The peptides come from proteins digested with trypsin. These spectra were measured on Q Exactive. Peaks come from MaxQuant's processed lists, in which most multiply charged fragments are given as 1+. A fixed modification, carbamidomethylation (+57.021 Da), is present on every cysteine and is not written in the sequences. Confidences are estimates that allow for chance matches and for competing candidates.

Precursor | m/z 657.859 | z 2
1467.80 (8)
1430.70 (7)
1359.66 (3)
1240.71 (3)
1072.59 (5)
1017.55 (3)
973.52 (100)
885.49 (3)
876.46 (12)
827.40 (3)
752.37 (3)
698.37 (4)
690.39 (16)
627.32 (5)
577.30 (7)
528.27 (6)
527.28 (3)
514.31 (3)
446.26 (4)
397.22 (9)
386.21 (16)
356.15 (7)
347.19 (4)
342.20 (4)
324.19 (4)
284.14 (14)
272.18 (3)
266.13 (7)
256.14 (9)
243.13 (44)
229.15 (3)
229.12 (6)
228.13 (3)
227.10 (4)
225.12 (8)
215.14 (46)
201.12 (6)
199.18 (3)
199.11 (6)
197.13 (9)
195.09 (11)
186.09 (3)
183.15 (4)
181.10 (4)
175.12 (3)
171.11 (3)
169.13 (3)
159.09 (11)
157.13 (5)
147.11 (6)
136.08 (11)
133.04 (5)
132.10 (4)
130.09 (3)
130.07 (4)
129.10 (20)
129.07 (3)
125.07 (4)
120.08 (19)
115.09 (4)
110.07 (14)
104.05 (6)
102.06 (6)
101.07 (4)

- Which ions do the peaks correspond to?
  102.06 → a1
104.05 → imm M
129.10 → y1-H2O
130.09 → y1-NH3
147.11 → y1
159.09 → imm W
169.13 → internal VP-CO
171.11 → internal VA
197.13 → internal VP
215.14 → a2
225.12 → b2-H2O
243.13 → b2
256.14 → internal PW-CO
284.14 → internal PW
324.19 → b3-H2O
342.20 → b3
347.19 → y3
397.22 → internal PWL
446.26 → y4
528.27 → internal PWLM
577.30 → y5
690.39 → y6
698.37 → internal PWLMVA
876.46 → y7
973.52 → y8
1072.59 → y9

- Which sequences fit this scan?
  {"EIVPWLMVAEK": "confident, 99%"}

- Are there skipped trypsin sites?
  No site was missed.